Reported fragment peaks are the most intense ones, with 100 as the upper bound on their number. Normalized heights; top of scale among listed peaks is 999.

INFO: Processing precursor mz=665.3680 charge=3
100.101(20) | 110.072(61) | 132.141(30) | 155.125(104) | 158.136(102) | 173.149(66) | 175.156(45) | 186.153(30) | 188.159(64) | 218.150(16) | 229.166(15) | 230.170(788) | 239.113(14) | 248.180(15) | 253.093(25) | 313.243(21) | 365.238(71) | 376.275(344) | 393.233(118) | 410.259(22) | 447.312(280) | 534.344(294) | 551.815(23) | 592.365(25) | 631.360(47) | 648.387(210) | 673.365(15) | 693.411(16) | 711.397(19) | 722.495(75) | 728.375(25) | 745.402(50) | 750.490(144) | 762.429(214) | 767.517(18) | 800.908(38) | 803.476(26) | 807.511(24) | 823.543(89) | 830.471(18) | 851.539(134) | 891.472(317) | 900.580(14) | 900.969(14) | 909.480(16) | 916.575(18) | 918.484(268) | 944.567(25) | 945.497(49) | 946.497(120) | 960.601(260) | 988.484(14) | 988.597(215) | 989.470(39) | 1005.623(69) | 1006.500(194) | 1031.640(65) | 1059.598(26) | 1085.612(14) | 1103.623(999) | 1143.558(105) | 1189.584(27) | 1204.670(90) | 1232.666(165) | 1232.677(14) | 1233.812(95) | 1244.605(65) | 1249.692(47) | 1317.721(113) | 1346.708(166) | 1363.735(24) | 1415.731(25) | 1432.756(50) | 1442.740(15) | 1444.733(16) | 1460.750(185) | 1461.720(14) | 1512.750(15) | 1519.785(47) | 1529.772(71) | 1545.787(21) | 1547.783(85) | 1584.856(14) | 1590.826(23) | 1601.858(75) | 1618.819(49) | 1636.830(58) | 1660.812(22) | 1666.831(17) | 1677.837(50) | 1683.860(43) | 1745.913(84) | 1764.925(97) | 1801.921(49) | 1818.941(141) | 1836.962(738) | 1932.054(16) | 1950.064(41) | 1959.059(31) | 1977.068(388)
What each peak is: H immonium (110.072), whole tag (230.170), int(TH) (239.113), int(HD) (253.093), a1 (365.238), y1 (376.275), b1 (393.233), y2 (447.312), y3 (534.344), y4-NH3 (631.360), y4 (648.387), int(K[TMT6plex]THD) (711.397), a2 (722.495), y5-NH3 (745.402), b2 (750.490), y5 (762.429), b10-H2O²⁺ (800.908), a3 (823.543), b3 (851.539), y6 (891.472), a4 (960.601), y7-H2O (988.484), b4 (988.597), y7-NH3 (989.470), y7 (1006.500), b5-H2O (1085.612), b5 (1103.623), y8 (1143.558), a6 (1204.670), b6 (1232.666), y9 (1244.605), b7 (1346.708), a8 (1432.756), b8-H2O (1442.740), b8 (1460.750), a9 (1519.785), b9-H2O (1529.772), b9 (1547.783), a10 (1590.826), y10 (1601.858), b10 (1618.819)
Proposed sequence: [TMT6plex]-YK[TMT6plex]THDENNSAK[TMT6plex]
ID confidence: almost certain
Other possibilities: none
Error: -0.8 ppm
Explained intensity: 63%
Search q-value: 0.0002
From protein: Small ribosomal subunit protein uS17 (rpsQ, Q99S30)
Location: 46-56
Protein's organism: Staphylococcus aureus
Neutral mass: 1993.082 Da

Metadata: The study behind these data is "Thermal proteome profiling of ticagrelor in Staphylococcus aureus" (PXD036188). The sample under study is from Staphylococcus aureus. Sample conditions: tmt mix: ticagrelor doses and temperatures (2D thermal proteome profiling). Proteins were proteolysed with trypsin. The data come from Q Exactive.